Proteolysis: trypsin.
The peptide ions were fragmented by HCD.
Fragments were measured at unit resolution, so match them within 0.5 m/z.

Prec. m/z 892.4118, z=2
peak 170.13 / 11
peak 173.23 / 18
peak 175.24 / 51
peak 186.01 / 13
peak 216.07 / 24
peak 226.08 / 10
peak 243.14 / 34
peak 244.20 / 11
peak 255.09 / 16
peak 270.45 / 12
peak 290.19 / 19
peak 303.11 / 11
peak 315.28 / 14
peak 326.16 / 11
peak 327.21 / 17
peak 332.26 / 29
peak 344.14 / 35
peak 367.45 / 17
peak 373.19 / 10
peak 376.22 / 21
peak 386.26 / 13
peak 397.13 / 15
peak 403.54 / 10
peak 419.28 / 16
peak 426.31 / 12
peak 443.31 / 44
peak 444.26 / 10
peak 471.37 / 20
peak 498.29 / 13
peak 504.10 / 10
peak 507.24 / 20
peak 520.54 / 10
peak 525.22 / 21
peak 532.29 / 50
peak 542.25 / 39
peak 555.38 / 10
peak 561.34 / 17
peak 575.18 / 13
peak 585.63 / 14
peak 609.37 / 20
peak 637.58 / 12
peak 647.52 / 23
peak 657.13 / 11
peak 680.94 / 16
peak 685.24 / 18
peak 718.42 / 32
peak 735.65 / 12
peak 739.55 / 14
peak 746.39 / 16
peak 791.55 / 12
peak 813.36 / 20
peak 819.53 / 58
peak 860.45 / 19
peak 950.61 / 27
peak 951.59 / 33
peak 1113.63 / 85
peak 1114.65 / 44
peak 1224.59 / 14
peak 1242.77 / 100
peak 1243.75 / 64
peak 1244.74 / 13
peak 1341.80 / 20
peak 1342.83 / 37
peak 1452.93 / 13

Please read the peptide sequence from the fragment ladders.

Precursor record: m/z 892.4118 | charge 2+ | neutral mass 1782.809 Da.

y series, read from the C-terminus, starting from water plus a proton (19.018):
y1 175.24: +156.22 = R
y2 290.19: +114.95 = D
y3 419.28: +129.09 = E
y4 532.29: +113.01 = L/I
y5 647.52: +115.23 = D
y6 718.42: +70.90 = A
y7 819.53: +101.11 = T
y8 950.61: +131.08 = M
y9 1113.63: +163.02 = Y
y10 1242.77: +129.14 = E
y11 1341.80: +99.03 = V
Final y -> MH+: 442.02 = a gap of unknown composition

b ions, from the N-terminus, starting at a proton (1.007):
b? 315.28: +314.27 = a gap, perhaps K/Q + W
b? 443.31: +128.03 = K/Q
b? 542.25: +98.94 = V

Partial sequence: {314.27}(K/Q)VEYMTADLEDR. Each L may be isoleucine.

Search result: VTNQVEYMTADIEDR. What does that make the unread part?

314.27 = VTN (calculated 314.159)
The whole peptide comes to 1782.809 Da, against 1782.809 measured.

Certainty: 99%
Ions assigned:
175.24: y1
290.19: y2
419.28: y3
532.29: y4
647.52: y5
718.42: y6
819.53: y7
950.61: y8
1113.63: y9
1242.77: y10
1341.80: y11
735.65: y12++
315.28: b3
443.31: b4
542.25: b5
426.31: b4-NH3
525.22: b5-NH3
173.23: a2
1224.59: y10-H2O or a11
444.26: b4 iso1
1114.65: y9 iso1
1243.75: y10 iso1